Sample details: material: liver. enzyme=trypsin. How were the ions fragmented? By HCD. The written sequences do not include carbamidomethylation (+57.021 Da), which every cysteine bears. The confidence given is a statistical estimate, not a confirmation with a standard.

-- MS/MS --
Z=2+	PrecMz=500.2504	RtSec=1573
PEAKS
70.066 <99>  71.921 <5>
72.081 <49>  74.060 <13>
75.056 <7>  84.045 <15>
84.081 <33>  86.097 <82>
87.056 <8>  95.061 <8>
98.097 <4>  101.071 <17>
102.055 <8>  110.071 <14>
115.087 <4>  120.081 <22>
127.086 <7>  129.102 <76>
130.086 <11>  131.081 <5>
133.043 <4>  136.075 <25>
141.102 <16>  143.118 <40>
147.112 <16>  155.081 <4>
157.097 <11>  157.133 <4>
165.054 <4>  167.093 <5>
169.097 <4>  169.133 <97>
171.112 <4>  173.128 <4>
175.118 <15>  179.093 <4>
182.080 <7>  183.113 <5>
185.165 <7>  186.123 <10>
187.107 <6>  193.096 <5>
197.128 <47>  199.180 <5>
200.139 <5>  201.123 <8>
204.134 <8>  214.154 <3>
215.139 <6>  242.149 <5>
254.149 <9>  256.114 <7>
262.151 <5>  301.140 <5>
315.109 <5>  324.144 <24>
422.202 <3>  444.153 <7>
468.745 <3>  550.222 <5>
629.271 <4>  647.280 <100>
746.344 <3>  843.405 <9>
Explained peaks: y1 (147.11) | y2 (204.13) | y6 (647.28) | y6^2+ (324.14) | y7 (746.34) | y8 (843.41) | y8^2+ (422.20) | b2 (157.10) | b3 (254.15) | y1-NH3 (130.09) | y2-H2O (186.12) | y2-NH3 (187.11) | y6-H2O (629.27) | a2 (129.10) | int. PG-CO (127.09) | int. PG (155.08) | int. VP-CO (169.13) | int. VP (197.13) | int. PGC (315.11) | int. PGCE (444.15) | immonium P (70.07) | immonium V (72.08) | immonium E-H2O (84.05) | immonium K-NH3 (84.08) | immonium E (102.06) | immonium C(cam) (133.04)
Sequence: GVPVPGCEGK, probability 0.99
Modifications: only the fixed ones
Precursor mass error: +0.7 ppm
Neutral mass: 998.486 Da
Specificity: one end was not made by the enzyme
Order taken from the database: G1-V2, P5-E8